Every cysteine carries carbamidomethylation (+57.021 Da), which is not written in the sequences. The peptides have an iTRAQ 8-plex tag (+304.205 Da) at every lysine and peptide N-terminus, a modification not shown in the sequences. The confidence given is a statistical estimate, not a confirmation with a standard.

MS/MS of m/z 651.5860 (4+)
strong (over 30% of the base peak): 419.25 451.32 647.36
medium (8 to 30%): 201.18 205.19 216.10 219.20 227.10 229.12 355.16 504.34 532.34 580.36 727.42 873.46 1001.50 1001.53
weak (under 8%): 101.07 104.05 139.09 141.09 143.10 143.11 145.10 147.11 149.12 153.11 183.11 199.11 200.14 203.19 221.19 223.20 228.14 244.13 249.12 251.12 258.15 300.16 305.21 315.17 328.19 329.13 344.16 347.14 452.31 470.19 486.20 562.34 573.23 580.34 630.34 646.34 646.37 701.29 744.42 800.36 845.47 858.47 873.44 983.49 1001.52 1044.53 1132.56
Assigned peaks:
| m/z | ion |
|---|---|
| 647.36 | b3 |
| 419.25 | b1 |
| 451.32 | y1 |
| 580.36 | y2 |
| 727.42 | y3 |
| 355.16 | int. PEQ |
| 532.34 | b2 |
| 227.10 | int. PE |
| 873.46 | b5 |
| 216.10 | int. SQ |
| 504.34 | a2 |
| 229.12 | int. LD |
| 104.05 | imm. M |
| 199.11 | int. PE-CO |
| 329.13 | int. QMS-H2O |
| 1132.56 | b7 |
| 315.17 | int. SQV |
| 305.21 | tag ion |
| 347.14 | int. QMS |
| 630.34 | b3-NH3 |
| 101.07 | imm. Q |
| 858.47 | y4 |
| 1001.52 | b6 |
| 300.16 | int. LDA |
| 701.29 | int. PEQMSQ |
| 486.20 | int. PEQM |
| 744.42 | b4 |
| 573.23 | int. PEQMS |
| 228.14 | int. QV |
| 1044.53 | y6 |
| 845.47 | a5 |
| 470.19 | int. DPEQ |
Peptide candidates:
* NLDPEQMSQVLDAMFEK (confidence 0.99)
PTMs: only the fixed ones | Formula: C99[13C]14H183N27[15N]2O36S2 | Theoretical neutral mass: 2602.3232 Da | Precursor mass error: -3.2 ppm | Backbone bonds with an ion: 12 of 16 | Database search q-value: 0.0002 | Taxon: Felis catus

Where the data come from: Origin (species): Felis catus. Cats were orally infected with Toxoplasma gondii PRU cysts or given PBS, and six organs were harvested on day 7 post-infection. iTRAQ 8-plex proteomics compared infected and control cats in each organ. Sample details: time: 7 days post-infection. Protein digestion was performed with trypsin. Run on TripleTOF 5600.